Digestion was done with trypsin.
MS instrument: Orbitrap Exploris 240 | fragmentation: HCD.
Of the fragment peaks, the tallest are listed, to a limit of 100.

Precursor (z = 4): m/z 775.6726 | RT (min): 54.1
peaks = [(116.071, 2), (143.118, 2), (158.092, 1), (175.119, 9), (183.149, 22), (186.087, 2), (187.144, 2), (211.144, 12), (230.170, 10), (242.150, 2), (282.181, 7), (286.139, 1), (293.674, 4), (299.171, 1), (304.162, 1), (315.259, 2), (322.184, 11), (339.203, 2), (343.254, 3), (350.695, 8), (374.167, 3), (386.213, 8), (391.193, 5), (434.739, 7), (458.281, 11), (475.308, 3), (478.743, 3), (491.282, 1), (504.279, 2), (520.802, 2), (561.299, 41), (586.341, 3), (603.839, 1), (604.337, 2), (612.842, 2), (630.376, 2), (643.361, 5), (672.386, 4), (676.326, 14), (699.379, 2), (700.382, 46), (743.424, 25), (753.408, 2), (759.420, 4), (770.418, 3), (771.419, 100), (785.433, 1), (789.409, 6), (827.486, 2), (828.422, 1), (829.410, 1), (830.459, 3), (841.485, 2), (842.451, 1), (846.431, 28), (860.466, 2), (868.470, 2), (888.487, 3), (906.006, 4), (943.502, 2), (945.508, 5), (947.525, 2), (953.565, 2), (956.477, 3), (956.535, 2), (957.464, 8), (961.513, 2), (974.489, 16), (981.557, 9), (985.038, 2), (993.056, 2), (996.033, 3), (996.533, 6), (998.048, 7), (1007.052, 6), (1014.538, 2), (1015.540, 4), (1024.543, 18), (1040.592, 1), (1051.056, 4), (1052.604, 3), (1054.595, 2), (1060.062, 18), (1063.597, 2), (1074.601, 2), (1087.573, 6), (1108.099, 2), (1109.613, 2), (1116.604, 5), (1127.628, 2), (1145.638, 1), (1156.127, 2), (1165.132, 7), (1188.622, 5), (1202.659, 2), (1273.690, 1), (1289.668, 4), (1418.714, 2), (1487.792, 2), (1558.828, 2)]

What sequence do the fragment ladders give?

The precursor m/z of 775.6726 at charge 4+ translates to a neutral mass of 3098.661 Da.

y series, C-terminal end first, starting from the mass of water plus a proton (19.018):
y1 175.119: +156.101 = R
y2 304.162: +129.043 = E
y3 391.193: +87.031 = S
y4 504.279: +113.086 = L/I
y5 561.299: +57.020 = G
y6 676.326: +115.027 = D
y7 789.409: +113.083 = L/I
y8 846.431: +57.022 = G
y9 974.489: +128.058 = Q
y10 1087.573: +113.084 = L/I
y11 1188.622: +101.049 = T
y12 1289.668: +101.046 = T
y13 1418.714: +129.046 = E
Last y -> MH+ (whole peptide): 1680.95 = unidentified residues

The b series is read from the N-terminus and starts from a proton (1.007):
b1 343.254: +342.247 = L/I with the terminal +229.16
b2 458.281: +115.027 = D
b3 586.341: +128.060 = Q
b4 643.361: +57.020 = G
b5 700.382: +57.021 = G
b6 771.419: +71.037 = A
b7 868.470: +97.051 = P
b8 981.557: +113.087 = L/I
b 1109.613: +128.056 = a gap (could be Q, or A + G, in either order)

Given the precursor mass, the b ion at 1109.613 and the y ion at 1418.714 break bonds that are 572.35 apart: unidentified residues

Partial sequence: [+229.1629]-LDQGGAPL<gap 128.056><gap 572.35>ETTLQGLDGLSER. L is written for L/I.

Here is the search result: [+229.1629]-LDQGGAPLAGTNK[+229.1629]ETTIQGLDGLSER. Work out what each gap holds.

- AG: calculated 128.059, observed 128.056
- TNK[+229.1629]: calculated 572.349, observed 572.35
Its calculated mass is 3098.661 Da, and the precursor gives 3098.661.

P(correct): 99%
Explained peaks:
m/z 158.092: y1-NH3
m/z 175.119: y1
m/z 183.149: int PL-CO
m/z 186.087: int QG
m/z 211.144: int PL
m/z 230.170: intact tag
m/z 242.150: int IQ
m/z 282.181: int APL
m/z 286.139: int GLD
m/z 299.171: int IQG
m/z 304.162: y2
m/z 315.259: a1
m/z 339.203: int GAPL
m/z 343.254: b1
m/z 374.167: y3-NH3
m/z 391.193: y3
m/z 458.281: b2
m/z 478.743: y9-H2O++
m/z 504.279: y4
m/z 561.299: y5
m/z 586.341: b3
m/z 630.376: int GTNK[+229.1629]
m/z 643.361: b4
m/z 672.386: a5
m/z 676.326: y6
m/z 700.382: b5
m/z 743.424: a6
m/z 753.408: b6-H2O
m/z 771.419: b6
m/z 789.409: y7
m/z 828.422: y8-H2O
m/z 829.410: y8-NH3
m/z 841.485: b13++
m/z 846.431: y8
m/z 868.470: b7
m/z 888.487: y14++
m/z 906.006: b14++
m/z 945.508: y15++
m/z 947.525: b15-H2O++
m/z 953.565: a8
m/z 956.477: y9-H2O
m/z 956.535: b15++
m/z 957.464: y9-NH3
m/z 974.489: y9
m/z 981.557: b8
m/z 996.033: y16++
m/z 996.533: y16++ M+1
m/z 998.048: b16-H2O++
m/z 1007.052: b16++
m/z 1015.540: y17-H2O++
m/z 1024.543: y17++
m/z 1051.056: y18-H2O++
m/z 1054.595: b17-H2O++
m/z 1060.062: y18++
m/z 1063.597: b17++
m/z 1087.573: y10
m/z 1108.099: y19-NH3++
m/z 1109.613: b10
m/z 1116.604: y19++
m/z 1127.628: b18++
m/z 1156.127: b19++
m/z 1165.132: y20++
m/z 1188.622: y11
m/z 1289.668: y12
m/z 1418.714: y13